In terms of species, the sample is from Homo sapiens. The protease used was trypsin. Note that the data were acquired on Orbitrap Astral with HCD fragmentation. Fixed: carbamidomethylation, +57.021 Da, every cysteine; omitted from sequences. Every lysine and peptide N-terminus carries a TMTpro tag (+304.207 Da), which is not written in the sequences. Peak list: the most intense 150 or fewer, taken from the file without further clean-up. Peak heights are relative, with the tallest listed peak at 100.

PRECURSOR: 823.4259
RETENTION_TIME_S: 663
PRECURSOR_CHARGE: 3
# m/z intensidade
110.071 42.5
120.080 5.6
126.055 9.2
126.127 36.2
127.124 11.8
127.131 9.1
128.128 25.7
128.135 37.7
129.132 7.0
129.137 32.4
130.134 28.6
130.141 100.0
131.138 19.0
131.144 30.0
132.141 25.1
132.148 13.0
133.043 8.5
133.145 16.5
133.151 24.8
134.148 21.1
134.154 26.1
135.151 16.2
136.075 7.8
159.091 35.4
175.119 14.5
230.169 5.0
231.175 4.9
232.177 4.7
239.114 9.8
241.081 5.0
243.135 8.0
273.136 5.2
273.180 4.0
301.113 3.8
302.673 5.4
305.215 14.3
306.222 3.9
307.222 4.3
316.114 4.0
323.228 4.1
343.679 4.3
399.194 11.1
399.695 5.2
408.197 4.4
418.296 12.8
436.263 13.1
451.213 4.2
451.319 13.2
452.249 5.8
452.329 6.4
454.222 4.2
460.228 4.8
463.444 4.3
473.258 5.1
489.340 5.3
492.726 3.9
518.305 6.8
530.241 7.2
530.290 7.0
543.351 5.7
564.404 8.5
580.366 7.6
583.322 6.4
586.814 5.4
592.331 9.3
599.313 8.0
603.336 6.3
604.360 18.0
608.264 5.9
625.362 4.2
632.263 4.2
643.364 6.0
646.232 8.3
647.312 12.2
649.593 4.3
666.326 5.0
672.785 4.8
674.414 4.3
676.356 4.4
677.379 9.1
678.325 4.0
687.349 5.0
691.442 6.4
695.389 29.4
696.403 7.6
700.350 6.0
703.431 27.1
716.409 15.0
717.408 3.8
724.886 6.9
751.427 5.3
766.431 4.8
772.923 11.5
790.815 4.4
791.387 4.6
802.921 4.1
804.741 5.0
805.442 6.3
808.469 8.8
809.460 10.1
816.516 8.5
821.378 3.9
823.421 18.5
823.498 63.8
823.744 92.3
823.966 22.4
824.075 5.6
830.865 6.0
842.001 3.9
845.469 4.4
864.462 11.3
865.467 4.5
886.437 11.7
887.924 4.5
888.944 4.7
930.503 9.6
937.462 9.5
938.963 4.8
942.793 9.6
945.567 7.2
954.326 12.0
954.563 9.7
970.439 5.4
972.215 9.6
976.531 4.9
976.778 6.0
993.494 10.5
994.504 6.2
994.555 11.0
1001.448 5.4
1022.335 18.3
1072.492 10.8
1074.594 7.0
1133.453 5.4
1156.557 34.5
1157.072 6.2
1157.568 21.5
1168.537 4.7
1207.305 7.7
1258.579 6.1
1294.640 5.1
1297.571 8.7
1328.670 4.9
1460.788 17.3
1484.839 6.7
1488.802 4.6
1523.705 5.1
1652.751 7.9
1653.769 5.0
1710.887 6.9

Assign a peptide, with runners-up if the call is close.
LADVLEETHYENGEYIIR - 99%

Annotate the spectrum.
110.071 (immonium H); 126.127 (reporter ion); 127.124 (reporter ion); 127.131 (reporter ion); 128.128 (reporter ion); 128.135 (reporter ion); 129.132 (reporter ion); 129.137 (reporter ion); 130.134 (reporter ion); 130.141 (reporter ion); 131.138 (reporter ion); 131.144 (reporter ion); 132.141 (reporter ion); 132.148 (reporter ion); 133.145 (reporter ion); 133.151 (reporter ion); 134.148 (reporter ion); 134.154 (reporter ion); 135.151 (reporter ion); 136.075 (immonium Y); 175.119 (y1); 301.113 (internal-ENG); 305.215 (tag ion); 418.296 (b1); 489.340 (b2); 604.360 (b3); 647.312 (y10^2); 676.356 (y5-17); 703.431 (b4); 802.921 (b11^2); 816.516 (b5); 823.421 (p^3); 864.462 (y7); 865.467 (y7 iso1); 945.567 (b6); 993.494 (y8); 994.504 (y8 iso1); 1074.594 (b7); 1156.557 (y9); 1157.568 (y9 iso1); 1523.705 (y12); 1652.751 (y13)

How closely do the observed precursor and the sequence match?
Against the calculated m/z of 823.4258, the error is +0.1 ppm.

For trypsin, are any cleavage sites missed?
The peptide contains none.

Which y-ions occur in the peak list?
y1, y7, y8, y9, y10, y12 and y13.